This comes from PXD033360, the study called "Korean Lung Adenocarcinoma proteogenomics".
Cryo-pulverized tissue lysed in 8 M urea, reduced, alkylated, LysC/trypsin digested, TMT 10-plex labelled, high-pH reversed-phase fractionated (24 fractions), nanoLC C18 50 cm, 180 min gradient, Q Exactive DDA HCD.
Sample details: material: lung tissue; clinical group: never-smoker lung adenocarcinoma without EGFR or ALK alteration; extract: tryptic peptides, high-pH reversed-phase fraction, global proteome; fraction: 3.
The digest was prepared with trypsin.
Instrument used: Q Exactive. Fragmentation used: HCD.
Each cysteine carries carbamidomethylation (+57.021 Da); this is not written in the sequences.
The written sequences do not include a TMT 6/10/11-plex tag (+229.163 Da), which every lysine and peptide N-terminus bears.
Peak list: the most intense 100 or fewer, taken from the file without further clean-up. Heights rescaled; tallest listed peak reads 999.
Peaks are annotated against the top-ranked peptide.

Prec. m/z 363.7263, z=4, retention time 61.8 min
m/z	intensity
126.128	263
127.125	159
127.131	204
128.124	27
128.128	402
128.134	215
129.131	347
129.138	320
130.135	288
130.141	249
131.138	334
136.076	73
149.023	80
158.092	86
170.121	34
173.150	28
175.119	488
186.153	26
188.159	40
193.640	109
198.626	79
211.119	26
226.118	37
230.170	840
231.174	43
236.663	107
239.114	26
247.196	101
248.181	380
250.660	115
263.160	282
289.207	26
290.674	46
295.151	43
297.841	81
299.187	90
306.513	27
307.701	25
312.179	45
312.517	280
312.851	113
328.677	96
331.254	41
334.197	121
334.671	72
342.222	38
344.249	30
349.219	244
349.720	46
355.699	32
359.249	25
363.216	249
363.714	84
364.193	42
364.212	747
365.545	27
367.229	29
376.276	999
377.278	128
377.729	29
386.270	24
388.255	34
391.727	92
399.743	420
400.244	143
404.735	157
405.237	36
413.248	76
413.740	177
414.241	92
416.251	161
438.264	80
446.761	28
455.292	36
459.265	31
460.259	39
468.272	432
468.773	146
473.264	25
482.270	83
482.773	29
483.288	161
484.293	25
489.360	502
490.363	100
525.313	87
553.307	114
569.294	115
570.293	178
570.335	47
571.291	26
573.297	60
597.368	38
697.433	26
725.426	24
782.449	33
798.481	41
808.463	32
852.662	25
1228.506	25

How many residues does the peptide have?
Residues: 8.

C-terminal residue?
Lysine, symbol K.

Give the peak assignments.
126.128 tag reporter | 127.125 tag reporter | 127.131 tag reporter | 128.124 tag reporter | 128.128 tag reporter | 128.134 tag reporter | 129.131 tag reporter | 129.138 tag reporter | 130.135 tag reporter | 130.141 tag reporter | 131.138 tag reporter | 193.640 b1++ | 230.170 tag ion | 231.174 tag ion isotope | 250.660 b2++ | 290.674 b3-NH3++ | 299.187 b3++ | 359.249 y1-NH3 | 376.276 y1 | 377.278 y1 isotope | 386.270 b1 | 404.735 b5-H2O++ | 405.237 b5-H2O++ isotope | 413.740 b5++ | 414.241 b5++ isotope | 473.264 b6-H2O++ | 482.270 b6++ | 482.773 b6++ isotope | 483.288 b2-NH3 | 484.293 b2-NH3 isotope | 489.360 y2 | 490.363 y2 isotope | 597.368 b3 | 697.433 a4 | 725.426 b4 | 808.463 b5-H2O

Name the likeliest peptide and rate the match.
1. RNPQTHLK [confident]

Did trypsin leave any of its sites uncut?
Yes, 1: after R1.

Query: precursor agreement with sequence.
With a calculated m/z of 363.7266, the error comes to -0.9 ppm.

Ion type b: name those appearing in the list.
b1, b2, b3, b4, b5 and b6.